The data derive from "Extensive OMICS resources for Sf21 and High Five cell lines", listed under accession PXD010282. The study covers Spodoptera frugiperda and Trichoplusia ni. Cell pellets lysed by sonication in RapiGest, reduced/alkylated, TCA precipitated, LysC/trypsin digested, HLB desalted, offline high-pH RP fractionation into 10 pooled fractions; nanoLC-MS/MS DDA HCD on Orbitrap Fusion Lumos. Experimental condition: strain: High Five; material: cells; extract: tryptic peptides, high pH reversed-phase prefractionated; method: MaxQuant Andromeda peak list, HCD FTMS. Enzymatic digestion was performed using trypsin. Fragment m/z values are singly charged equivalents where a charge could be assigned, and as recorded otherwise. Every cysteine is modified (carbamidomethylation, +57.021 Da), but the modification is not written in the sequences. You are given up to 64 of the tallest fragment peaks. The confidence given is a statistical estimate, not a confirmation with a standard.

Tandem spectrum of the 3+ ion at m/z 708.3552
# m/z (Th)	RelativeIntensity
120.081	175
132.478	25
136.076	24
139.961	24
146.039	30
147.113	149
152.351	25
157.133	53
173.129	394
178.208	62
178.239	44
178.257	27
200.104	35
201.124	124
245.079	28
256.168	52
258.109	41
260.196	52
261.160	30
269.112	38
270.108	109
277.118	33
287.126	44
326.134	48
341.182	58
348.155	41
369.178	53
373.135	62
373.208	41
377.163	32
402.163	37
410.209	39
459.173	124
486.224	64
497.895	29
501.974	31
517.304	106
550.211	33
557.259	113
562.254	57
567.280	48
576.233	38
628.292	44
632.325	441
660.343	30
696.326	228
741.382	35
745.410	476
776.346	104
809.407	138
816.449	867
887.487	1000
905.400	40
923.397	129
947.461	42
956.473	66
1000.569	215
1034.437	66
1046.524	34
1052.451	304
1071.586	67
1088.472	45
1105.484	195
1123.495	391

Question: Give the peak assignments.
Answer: 120.081 is immonium F, 147.113 is y1, 173.129 is a2, 200.104 is internal AQ, 201.124 is b2, 245.079 is internal DE, 256.168 is internal ALA, 258.109 is internal EQ, 260.196 is y2, 277.118 is internal FE, 348.155 is internal FEA, 373.135 is internal DEQ, 373.208 is y6^2, 402.163 is internal AQSD, 517.304 is y4, 557.259 is b6-NH3, 632.325 is y5, 745.410 is y6, 776.346 is b8, 816.449 is y7, 887.487 is y8, 905.400 is b9-H2O, 923.397 is b9, 1000.569 is y9, 1034.437 is b10-H2O, 1052.451 is b10, 1105.484 is b11-H2O, 1123.495 is b11

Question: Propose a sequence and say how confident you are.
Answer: {"SLSSAQSDFEALAALDEQIK": 0.99}

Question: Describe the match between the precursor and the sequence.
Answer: m/z (calc) = 708.3549; error = +0.4 ppm.

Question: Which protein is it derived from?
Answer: Spectrin alpha chain isoform X1 (LOC118262349, A0A9R0DVP7, Spodoptera frugiperda), residues 2112 to 2131 (other genes whose proteins hold it: 1).

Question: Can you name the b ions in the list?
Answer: b2, b8, b9, b10 and b11.